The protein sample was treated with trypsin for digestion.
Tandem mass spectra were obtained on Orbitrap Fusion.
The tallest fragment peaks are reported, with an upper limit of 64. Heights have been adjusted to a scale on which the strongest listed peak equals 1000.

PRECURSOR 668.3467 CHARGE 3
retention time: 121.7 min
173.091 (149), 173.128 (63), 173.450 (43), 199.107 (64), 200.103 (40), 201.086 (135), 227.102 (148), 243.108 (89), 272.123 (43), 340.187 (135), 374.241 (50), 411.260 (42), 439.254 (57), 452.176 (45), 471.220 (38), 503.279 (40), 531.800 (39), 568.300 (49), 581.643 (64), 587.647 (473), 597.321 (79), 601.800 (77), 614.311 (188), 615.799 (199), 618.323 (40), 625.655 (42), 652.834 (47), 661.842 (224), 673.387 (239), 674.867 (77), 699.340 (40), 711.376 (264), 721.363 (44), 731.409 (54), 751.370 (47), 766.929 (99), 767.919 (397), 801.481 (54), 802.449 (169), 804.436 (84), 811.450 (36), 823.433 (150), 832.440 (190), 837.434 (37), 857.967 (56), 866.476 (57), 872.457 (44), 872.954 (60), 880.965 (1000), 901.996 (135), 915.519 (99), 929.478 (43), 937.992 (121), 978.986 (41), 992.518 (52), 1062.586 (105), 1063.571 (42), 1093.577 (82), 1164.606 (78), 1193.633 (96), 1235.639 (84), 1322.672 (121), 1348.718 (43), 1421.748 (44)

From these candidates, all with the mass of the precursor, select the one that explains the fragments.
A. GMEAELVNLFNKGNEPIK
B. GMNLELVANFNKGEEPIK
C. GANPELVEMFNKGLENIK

Answer: C (GANPELVEMFNKGLENIK).

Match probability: 99%
Identified fragments: internal PE-CO = 199.107; internal PE = 227.102; b3 = 243.108; internal PEL = 340.187; y3 = 374.241; internal PELV = 439.254; b5-NH3 = 452.176; y4 = 503.279; y9 2+ = 531.800; internal PELVE = 568.300; y15 3+ = 587.647; y10 2+ = 597.321; y16 3+ = 625.655; y11-H2O 2+ = 652.834; y11 2+ = 661.842; y6 = 673.387; internal PELVEM = 699.340; y12 2+ = 711.376; y13 2+ = 767.919; y7 = 801.481; y14-H2O 2+ = 823.433; y14 2+ = 832.440; y15-NH3 2+ = 872.457; y15-NH3 2+ isotope = 872.954; y15 2+ = 880.965; y8 = 915.519; y16-NH3 2+ = 929.478; y16 2+ = 937.992; y9 = 1062.586; y10 = 1193.633; y11 = 1322.672; y12 = 1421.748